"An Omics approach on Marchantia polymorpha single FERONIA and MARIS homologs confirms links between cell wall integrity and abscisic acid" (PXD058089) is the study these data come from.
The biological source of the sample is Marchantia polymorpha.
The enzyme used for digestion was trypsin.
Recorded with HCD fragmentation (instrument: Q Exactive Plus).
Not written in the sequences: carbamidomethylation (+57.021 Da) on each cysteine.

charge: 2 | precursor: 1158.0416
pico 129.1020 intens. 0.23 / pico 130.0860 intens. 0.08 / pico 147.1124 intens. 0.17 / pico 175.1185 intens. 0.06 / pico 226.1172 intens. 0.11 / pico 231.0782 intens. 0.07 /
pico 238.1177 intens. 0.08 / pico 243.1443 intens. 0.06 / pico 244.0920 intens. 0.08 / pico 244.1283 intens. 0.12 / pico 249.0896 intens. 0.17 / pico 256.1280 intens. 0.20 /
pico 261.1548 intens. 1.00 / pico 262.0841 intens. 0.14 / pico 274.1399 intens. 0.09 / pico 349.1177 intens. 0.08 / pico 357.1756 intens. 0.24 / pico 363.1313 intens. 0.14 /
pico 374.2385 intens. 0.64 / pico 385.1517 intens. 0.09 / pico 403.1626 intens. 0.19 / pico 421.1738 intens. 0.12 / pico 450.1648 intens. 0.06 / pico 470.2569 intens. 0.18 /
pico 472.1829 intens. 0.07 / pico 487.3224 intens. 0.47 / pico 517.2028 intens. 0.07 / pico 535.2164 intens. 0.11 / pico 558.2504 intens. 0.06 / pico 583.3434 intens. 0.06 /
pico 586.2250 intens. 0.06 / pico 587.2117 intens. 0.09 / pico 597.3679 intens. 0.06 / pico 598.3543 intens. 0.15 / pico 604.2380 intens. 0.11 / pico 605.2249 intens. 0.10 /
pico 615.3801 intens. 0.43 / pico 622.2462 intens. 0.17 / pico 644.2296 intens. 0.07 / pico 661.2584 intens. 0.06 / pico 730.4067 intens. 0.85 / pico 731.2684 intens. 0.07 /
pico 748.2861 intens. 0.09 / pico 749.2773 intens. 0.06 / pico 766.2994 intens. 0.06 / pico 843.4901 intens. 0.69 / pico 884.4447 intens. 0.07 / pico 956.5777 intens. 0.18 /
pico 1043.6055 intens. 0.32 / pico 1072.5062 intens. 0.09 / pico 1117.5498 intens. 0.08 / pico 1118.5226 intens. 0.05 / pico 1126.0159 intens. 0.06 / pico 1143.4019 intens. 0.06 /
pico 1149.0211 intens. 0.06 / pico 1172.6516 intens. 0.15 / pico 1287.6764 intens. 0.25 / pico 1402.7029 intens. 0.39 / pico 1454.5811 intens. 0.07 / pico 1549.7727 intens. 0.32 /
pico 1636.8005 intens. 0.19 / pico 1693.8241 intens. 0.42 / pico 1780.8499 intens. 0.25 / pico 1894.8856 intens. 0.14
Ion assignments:
| m/z | ion |
|---|---|
| 147.1124 | y1 +K |
| 261.1548 | y2 +N |
| 374.2385 | y3 +I |
| 487.3224 | y4 +L |
| 615.3801 | y5 +Q |
| 730.4067 | y6 +D |
| 843.4901 | y7 +I |
| 956.5777 | y8 +I |
| 1043.6055 | y9 +S |
| 1172.6516 | y10 +E |
| 1287.6764 | y11 +D |
| 1402.7029 | y12 +D |
| 1549.7727 | y13 +F |
| 1636.8005 | y14 +S |
| 1693.8241 | y15 +G |
| 1780.8499 | y16 +S |
| 1894.8856 | y17 +N |
| 274.1399 | b3 +ATT |
| 421.1738 | b4 +M[+15.9949] |
| 535.2164 | b5 +N |
| 622.2462 | b6 +S |
| 766.2994 | b8 +GS |
| 129.1020 | y1-H2O |
| 130.0860 | y1-NH3 |
| 243.1443 | y2-H2O |
| 244.1283 | y2-NH3 |
| 598.3543 | y5-NH3 |
| 256.1280 | b3-H2O |
| 357.1756 | b4-CH4SO |
| 403.1626 | b4-H2O |
| 517.2028 | b5-H2O |
| 558.2504 | b6-CH4SO |
| 604.2380 | b6-H2O |
| 605.2249 | b6-NH3 |
| 661.2584 | b7-H2O |
| 748.2861 | b8-H2O |
| 749.2773 | b8-NH3 |
| 1454.5811 | b14-H2O |
| 1149.0211 | prec-H2O++ |
| 231.0782 | internal TM[+15.9949]-H2O |
| 244.0920 | internal DQ |
| 249.0896 | internal TM[+15.9949] |
| 262.0841 | internal M[+15.9949]N |
| 349.1177 | internal M[+15.9949]NS |
| 363.1313 | internal TM[+15.9949]N |
| 450.1648 | internal TM[+15.9949]NS |
| 470.2569 | internal IIDQ |
Peptide candidates: {"ATTM[+15.9949]NSGSFDDESIIDQLINK": "99%"}
Modifications: oxidation on M4 | Backbone bonds with an ion: 18 of 20 | Taxon: Marchantia polymorpha | Measured neutral mass: 2314.069 Da | Order not shown by the fragments: A1-T3